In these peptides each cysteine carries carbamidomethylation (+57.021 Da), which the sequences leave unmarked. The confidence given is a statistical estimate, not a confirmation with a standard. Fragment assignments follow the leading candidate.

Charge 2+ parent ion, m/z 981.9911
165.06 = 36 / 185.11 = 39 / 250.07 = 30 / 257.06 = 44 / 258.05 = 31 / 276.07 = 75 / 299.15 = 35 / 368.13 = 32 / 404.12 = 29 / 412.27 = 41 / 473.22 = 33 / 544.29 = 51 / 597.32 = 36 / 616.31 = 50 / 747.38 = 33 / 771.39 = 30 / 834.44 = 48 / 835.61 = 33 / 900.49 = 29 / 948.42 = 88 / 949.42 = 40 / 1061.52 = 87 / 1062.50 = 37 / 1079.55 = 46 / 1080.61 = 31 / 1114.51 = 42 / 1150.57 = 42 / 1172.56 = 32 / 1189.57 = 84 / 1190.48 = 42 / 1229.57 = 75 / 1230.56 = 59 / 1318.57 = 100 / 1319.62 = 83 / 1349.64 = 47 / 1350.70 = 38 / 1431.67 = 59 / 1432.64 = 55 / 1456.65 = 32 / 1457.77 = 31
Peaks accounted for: y1 (185.11) | b2 (276.07) | y2 (299.15) | b3 (404.12) | y3 (412.27) | y5 (616.31) | y6 (747.38) | y7 (834.44) | y7 iso1 (835.61) | y8 (948.42) | y8 iso1 (949.42) | y9 (1061.52) | y9 iso1 (1062.50) | y10 (1189.57) | y10 iso1 (1190.48) | y11 (1318.57) | y11 iso1 (1319.62) | y12 (1431.67) | y12 iso1 (1432.64)
Suggested sequence: FQQQLEQLNSMGFINR[+10.0083], 99%
PTMs: a heavy SILAC label on R16
Theoretical neutral mass: 1961.9657 Da
Intensity explained: 56%
Backbone bonds with an ion: 13 of 15
From protein: Ubiquilin-4 (UBQLN4, Q9NRR5)

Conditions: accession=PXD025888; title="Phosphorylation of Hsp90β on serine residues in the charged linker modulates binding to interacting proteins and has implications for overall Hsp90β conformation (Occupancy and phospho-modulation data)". The sample originates from Homo sapiens. The peptides were measured on Orbitrap Fusion. Fragment m/z values are accurate only to about 0.5.